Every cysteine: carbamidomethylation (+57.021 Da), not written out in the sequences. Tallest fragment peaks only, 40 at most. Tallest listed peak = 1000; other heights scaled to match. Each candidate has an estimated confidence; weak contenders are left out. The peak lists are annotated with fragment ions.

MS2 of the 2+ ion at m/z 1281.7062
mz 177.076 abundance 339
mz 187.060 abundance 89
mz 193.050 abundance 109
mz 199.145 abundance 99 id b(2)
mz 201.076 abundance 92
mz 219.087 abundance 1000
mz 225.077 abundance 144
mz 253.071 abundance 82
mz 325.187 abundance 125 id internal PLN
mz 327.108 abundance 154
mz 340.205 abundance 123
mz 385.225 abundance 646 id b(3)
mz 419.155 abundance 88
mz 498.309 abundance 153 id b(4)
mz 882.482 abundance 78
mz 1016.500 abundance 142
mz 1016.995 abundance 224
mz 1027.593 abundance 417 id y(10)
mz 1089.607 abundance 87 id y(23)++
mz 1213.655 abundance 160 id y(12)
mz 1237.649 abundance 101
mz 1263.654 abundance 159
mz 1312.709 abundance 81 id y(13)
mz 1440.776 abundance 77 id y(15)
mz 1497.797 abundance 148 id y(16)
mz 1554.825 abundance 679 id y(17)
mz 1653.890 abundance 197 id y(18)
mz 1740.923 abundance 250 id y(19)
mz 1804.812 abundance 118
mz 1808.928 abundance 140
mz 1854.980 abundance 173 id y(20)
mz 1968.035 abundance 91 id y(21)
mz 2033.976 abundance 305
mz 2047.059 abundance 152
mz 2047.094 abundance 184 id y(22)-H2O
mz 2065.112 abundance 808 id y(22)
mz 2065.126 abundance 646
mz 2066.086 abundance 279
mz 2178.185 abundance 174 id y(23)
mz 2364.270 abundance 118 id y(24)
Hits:
1. VVWLPLNSVGGGAVADTGARPGELVK: 99%
Modifications: none; Molecular formula: C115H188N32O34; Theoretical neutral mass: 2561.3966 Da; Matched intensity: 51%; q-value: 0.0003; Protein: NADH-quinone oxidoreductase (nqo5, A0ABY3Z3B9); Position in protein: 812-837; Protein's organism: Streptomyces rimosus; Order not shown by the fragments: G12-A13, A15-D16, T17-K26

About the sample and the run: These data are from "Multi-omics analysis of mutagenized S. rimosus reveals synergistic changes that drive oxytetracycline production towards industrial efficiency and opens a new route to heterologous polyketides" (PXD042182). Derived from Streptomyces rimosus subsp. rimosus. Experimental condition: material: cells. The proteins had been digested by trypsin. The spectra were recorded on Q Exactive HF. The peak lists were processed by MaxQuant, which moves fragments of known charge to their 1+ m/z.